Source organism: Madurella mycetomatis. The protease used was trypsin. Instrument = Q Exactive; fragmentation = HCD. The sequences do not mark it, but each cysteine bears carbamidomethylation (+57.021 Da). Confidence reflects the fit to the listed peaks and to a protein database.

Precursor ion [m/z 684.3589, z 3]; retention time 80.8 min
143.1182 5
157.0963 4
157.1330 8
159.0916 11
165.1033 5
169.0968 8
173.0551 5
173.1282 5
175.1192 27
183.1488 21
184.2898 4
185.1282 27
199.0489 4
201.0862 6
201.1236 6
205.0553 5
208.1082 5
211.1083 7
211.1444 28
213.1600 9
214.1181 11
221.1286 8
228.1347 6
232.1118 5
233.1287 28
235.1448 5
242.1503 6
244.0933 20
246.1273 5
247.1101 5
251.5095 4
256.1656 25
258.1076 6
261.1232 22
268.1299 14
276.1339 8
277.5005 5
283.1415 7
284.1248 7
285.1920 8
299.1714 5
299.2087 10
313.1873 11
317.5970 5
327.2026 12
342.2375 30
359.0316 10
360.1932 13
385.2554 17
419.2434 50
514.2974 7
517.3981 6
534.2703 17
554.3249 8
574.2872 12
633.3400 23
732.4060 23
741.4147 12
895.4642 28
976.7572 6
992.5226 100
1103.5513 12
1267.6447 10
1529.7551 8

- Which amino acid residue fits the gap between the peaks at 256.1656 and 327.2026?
  The residue mass of alanine (A) is 71.0371, which matches the gap of 71.0370.

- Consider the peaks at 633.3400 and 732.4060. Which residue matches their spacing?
  The spacing comes out at 99.0660. That corresponds to valine (V), residue mass 99.0684.

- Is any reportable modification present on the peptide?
  Negative.

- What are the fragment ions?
    157.0963 int(VG)
  157.1330 a2
  175.1192 y1
  185.1282 b2
  201.0862 int(AE)
  214.1181 int(AAA)
  228.1347 int(AVG)
  233.1287 int(PY-CO)
  242.1503 int(AAV)
  256.1656 b3
  258.1076 int(GAE)
  261.1232 int(PY)
  276.1339 int(FQ)
  299.1714 int(AAVG)
  299.2087 a4
  313.1873 int(AAAV)
  327.2026 b4
  360.1932 int(PYV)
  419.2434 y3
  534.2703 y4
  554.3249 b7
  574.2872 int(PYVVD)
  633.3400 y5
  732.4060 y6
  895.4642 y7
  992.5226 y8
  1103.5513 y9-NH3
  1267.6447 y10

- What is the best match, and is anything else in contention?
  IAAAVGAETFQPYVVDLMR
P(correct): 99%

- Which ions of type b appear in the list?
  b2, b3, b4 and b7.

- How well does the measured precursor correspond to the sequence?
  Theory gives m/z 684.3592; the error is then -0.4 ppm.

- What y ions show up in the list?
  y1, y3, y4, y5, y6, y7, y8 and y10.

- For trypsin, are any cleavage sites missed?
  No missed cleavages.